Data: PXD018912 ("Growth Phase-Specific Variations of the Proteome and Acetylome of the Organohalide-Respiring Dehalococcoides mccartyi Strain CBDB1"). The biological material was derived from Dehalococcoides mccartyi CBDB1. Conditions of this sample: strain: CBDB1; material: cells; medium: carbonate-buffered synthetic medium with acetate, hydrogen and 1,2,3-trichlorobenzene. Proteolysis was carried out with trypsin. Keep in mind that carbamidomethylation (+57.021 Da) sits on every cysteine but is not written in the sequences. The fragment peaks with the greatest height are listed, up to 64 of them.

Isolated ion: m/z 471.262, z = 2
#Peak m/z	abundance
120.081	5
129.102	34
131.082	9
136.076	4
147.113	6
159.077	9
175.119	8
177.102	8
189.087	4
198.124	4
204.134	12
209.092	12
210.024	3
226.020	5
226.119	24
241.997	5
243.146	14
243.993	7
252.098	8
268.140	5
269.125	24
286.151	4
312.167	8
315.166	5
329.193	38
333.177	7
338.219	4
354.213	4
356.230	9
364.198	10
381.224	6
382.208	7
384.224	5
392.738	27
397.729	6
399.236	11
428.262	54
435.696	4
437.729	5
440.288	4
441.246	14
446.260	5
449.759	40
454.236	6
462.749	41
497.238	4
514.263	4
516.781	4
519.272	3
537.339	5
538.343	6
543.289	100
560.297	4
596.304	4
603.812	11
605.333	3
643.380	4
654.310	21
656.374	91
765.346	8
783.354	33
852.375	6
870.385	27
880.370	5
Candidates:
* [Carbamyl]-NKLDVPGR (very likely)
Chemical formula: C39H68N14O13
Intensity explained: 51%
Bond coverage: 6 of 7
From protein: Large ribosomal subunit protein uL2 (rplB, Q3ZZM1)
Location: 70-77
Taxon: Dehalococcoides mccartyi
Neutral mass: 940.509 Da
Stretches of unproven order: P6-G7
Ion assignments: y1 = 175.119; b2-H2O = 268.140; b2-NH3 = 269.125; b2 = 286.151; y3-NH3 = 312.167; y3 = 329.193; b3-H2O = 381.224; b3-NH3 = 382.208; y7-NH3++ = 384.224; y7++ = 392.738; b3 = 399.236; y4 = 428.262; p-NH3++ = 462.749; b4-NH3 = 497.238; b4 = 514.263; y5 = 543.289; b5-NH3 = 596.304; y6 = 656.374